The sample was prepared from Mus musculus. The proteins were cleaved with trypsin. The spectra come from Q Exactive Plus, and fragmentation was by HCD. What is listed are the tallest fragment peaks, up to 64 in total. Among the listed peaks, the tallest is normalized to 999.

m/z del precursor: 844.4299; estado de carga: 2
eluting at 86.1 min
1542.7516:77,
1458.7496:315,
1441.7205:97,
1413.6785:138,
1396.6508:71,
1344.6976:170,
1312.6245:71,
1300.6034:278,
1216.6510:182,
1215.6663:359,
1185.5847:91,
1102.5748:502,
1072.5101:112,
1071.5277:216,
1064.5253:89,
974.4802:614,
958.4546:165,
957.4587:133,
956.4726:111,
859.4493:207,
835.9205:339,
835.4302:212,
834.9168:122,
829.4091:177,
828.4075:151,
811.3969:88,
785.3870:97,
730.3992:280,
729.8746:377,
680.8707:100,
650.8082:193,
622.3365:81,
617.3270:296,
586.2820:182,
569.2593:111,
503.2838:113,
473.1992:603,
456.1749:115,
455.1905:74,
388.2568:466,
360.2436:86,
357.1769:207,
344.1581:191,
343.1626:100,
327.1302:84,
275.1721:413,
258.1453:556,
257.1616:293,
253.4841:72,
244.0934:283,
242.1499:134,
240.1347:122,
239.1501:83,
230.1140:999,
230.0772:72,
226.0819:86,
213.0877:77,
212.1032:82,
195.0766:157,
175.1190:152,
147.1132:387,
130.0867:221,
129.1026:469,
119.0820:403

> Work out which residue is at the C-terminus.
The residue is lysine (K).

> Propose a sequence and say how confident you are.
TQNELKDEINDLQK - 0.99

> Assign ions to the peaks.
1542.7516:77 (n/a),
1458.7496:315 (y12),
1441.7205:97 (y12-NH3),
1413.6785:138 (b12),
1396.6508:71 (b12-NH3),
1344.6976:170 (y11),
1312.6245:71 (n/a),
1300.6034:278 (b11),
1216.6510:182 (n/a),
1215.6663:359 (y10),
1185.5847:91 (b10),
1102.5748:502 (y9),
1072.5101:112 (n/a),
1071.5277:216 (b9),
1064.5253:89 (n/a),
974.4802:614 (y8),
958.4546:165 (b8),
957.4587:133 (y8-NH3),
956.4726:111 (y8-H2O),
859.4493:207 (y7),
835.9205:339 (precursor-NH3 2+),
835.4302:212 (precursor-H2O 2+),
834.9168:122 (n/a),
829.4091:177 (b7),
828.4075:151 (n/a),
811.3969:88 (b7-H2O),
785.3870:97 (y13-NH3 2+),
730.3992:280 (y6),
729.8746:377 (y12 2+),
680.8707:100 (n/a),
650.8082:193 (b11 2+),
622.3365:81 (n/a),
617.3270:296 (y5),
586.2820:182 (b5),
569.2593:111 (b5-NH3),
503.2838:113 (y4),
473.1992:603 (b4),
456.1749:115 (b4-NH3),
455.1905:74 (b4-H2O),
388.2568:466 (y3),
360.2436:86 (n/a),
357.1769:207 (NEL internal),
344.1581:191 (b3),
343.1626:100 (IND internal),
327.1302:84 (b3-NH3),
275.1721:413 (y2),
258.1453:556 (y2-NH3),
257.1616:293 (y2-H2O),
253.4841:72 (n/a),
244.0934:283 (NE internal),
242.1499:134 (LQ internal),
240.1347:122 (n/a),
239.1501:83 (n/a),
230.1140:999 (b2),
230.0772:72 (ND internal),
226.0819:86 (NE-H2O internal),
213.0877:77 (b2-NH3),
212.1032:82 (b2-H2O),
195.0766:157 (n/a),
175.1190:152 (n/a),
147.1132:387 (y1),
130.0867:221 (y1-NH3),
129.1026:469 (y1-H2O),
119.0820:403 (n/a)

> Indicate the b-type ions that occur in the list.
b2, b3, b4, b5, b7, b8, b9, b10, b11 and b12.

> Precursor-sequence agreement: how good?
The calculated m/z equals 844.4285; accordingly, the error equals +1.7 ppm.